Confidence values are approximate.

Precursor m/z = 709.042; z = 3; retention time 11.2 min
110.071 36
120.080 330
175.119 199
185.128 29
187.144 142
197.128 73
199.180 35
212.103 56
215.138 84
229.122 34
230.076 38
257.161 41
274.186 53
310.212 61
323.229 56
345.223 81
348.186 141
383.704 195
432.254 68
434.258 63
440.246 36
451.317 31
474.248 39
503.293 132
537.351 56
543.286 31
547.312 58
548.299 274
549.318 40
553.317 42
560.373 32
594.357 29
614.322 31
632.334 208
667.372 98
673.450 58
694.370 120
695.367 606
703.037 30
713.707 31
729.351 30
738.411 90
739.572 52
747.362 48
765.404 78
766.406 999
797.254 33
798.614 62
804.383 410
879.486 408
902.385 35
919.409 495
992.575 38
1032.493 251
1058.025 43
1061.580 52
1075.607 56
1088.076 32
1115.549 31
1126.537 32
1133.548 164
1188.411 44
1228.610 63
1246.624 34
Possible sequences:
- (tmtpro)-ENFAILTIDGDEASAVR (prob. 99%)
Theoretical neutral mass: 2124.1024 Da
Explained intensity: 77%
Bonds covered: 16 of 16
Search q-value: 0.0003
Measured neutral mass: 2124.104 Da
Order taken from the database: none
Fragment matches:
  120.080 immonium F
  175.119 y1
  185.128 internal AI
  187.144 internal LT-CO
  197.128 internal LT-H2O
  215.138 internal LT
  257.161 y2-NH3
  274.186 y2
  345.223 y3
  432.254 y4
  434.258 b1
  503.293 y5
  548.299 b2
  614.322 y6-H2O
  632.334 y6
  667.372 a3
  695.367 b3
  703.037 precursor-H2O³⁺
  729.351 y7-H2O
  738.411 a4
  747.362 y7
  766.406 b4
  804.383 y8
  879.486 b5
  902.385 y9-NH3
  919.409 y9
  992.575 b6
  1032.493 y10
  1075.607 b7-H2O
  1133.548 y11
  1228.610 y12-H2O
  1246.624 y12

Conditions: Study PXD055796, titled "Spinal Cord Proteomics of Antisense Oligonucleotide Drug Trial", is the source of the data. Sample source (organism): Homo sapiens. Experimental condition: run type: fraction series; material: spinal cord tissue; extract: high-pH reversed-phase peptide fraction; fraction: 62. The enzyme used for digestion was trypsin. Mass spectrometer: Orbitrap Astral. Fragmentation method: HCD.